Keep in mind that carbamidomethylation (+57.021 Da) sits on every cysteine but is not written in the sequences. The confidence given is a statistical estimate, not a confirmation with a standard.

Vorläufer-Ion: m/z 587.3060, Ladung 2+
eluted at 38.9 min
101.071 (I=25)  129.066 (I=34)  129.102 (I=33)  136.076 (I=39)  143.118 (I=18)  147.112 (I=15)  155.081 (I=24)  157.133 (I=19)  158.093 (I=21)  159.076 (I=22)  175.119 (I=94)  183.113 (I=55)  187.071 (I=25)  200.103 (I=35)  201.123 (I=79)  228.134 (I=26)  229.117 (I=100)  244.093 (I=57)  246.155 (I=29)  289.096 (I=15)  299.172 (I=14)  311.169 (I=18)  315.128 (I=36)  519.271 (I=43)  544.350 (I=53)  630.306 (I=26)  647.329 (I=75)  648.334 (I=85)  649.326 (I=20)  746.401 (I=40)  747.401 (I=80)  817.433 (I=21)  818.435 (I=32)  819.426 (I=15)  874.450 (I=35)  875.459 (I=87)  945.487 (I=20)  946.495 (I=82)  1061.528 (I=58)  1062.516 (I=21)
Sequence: LDAGAVQCLAR (0.99)
Theoretical neutral mass: 1172.5972 Da | Explained intensity: 48% | Bond coverage: 8 of 10 | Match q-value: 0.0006 | Source protein: Titin (sls, Q9I7U4) | Residues: 438-448
Labelled peaks: Imm-Q = 101.071, y1-17 = 158.093, y1 = 175.119, int(AGA) = 200.103, a2 = 201.123, int(GAV) = 228.134, b2 = 229.117, int(DAG) = 244.093, y2 = 246.155, int(AVQ) = 299.172, int(DAGA) = 315.128, y4 = 519.271, y5-17 = 630.306, y5 = 647.329, y6 = 746.401, y7 = 817.433, y8 = 874.450, y9 = 945.487

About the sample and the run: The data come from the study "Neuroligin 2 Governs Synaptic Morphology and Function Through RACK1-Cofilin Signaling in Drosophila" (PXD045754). This sample is of Drosophila melanogaster origin. Conditions of this sample: extract: affinity pull-down. Digestion of the proteins employed trypsin. Fragmentation by HCD; spectra measured on Q Exactive.